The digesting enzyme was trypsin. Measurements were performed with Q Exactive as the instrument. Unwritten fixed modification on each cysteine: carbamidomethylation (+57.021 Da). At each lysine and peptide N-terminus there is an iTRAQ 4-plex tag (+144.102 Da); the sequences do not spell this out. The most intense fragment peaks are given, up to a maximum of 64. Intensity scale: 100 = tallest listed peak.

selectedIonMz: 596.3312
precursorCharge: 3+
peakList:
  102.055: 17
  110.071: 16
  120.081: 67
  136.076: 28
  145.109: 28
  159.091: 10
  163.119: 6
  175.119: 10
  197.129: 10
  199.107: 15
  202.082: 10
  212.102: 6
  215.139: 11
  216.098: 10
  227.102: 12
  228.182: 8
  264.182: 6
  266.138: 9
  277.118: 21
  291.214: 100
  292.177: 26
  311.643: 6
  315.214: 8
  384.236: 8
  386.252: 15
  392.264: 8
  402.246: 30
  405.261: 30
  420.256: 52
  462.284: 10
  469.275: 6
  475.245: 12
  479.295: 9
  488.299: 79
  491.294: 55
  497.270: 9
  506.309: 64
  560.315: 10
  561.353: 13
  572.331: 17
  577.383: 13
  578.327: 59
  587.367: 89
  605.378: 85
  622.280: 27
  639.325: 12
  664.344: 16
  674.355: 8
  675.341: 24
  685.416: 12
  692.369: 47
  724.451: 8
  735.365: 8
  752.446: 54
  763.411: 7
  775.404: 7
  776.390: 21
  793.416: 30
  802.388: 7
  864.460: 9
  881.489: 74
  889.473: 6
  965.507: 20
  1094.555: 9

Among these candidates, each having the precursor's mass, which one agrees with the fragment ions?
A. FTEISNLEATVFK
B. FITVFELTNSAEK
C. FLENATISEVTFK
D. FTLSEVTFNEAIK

Option: B; peptide: FITVFELTNSAEK.

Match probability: 99%
Peak annotations: 102.055 Imm-E, 120.081 Imm-F, 145.109 intact tag, 197.129 int(IT-H2O), 202.082 int(NS), 215.139 int(IT), 216.098 int(TN), 264.182 a1, 277.118 int(FE), 291.214 y1, 292.177 b1, 402.246 y2-H2O, 405.261 b2, 420.256 y2, 488.299 b3-H2O, 491.294 y3, 506.309 b3, 560.315 y4-H2O, 577.383 a4, 578.327 y4, 587.367 b4-H2O, 605.378 b4, 674.355 y5-H2O, 675.341 y5-NH3, 692.369 y5, 724.451 a5, 752.446 b5, 775.404 y6-H2O, 776.390 y6-NH3, 793.416 y6, 881.489 b6, 889.473 y7-NH3